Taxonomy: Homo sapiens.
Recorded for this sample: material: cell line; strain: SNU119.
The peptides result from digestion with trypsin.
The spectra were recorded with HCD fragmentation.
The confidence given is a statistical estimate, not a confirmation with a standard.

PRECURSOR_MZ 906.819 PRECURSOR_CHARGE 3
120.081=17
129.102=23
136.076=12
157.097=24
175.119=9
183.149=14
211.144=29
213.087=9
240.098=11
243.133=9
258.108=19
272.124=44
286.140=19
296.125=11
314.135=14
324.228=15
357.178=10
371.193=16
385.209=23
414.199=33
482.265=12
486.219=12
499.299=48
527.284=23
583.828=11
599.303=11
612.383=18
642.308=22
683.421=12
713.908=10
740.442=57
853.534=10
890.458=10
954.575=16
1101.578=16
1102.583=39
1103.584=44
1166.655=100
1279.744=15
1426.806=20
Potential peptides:
- [Carbamyl]-LEQLDLGGNDLEVLPDTLGALPNLR | confident
Modified residues: carbamylation on the N-terminus; Share of listed intensity explained: 68%; Backbone bonds with an ion: 14 of 24; Observed mass: 2717.435 Da
Peak identities:
ion	m/z
y1 +R	175.119
y4 +PNL	499.299
y5 +L	612.383
y6 +A	683.421
y7 +G	740.442
y8 +L	853.534
y9 +T	954.575
y11 +PD	1166.655
y11++	583.828
y12 +L	1279.744
b1 +[Carbamyl]-L	157.097
b2 +E	286.140
b3 +Q	414.199
b4 +L	527.284
b5 +D	642.308
a1	129.102
LP-CO internal	183.149
LP internal	211.144
PD internal	213.087
EQ-H2O internal	240.098
LE internal	243.133
EQ internal	258.108
PDT-H2O internal	296.125
PDT internal	314.135
QLD internal	357.178
EQL internal	371.193
EQLD internal	486.219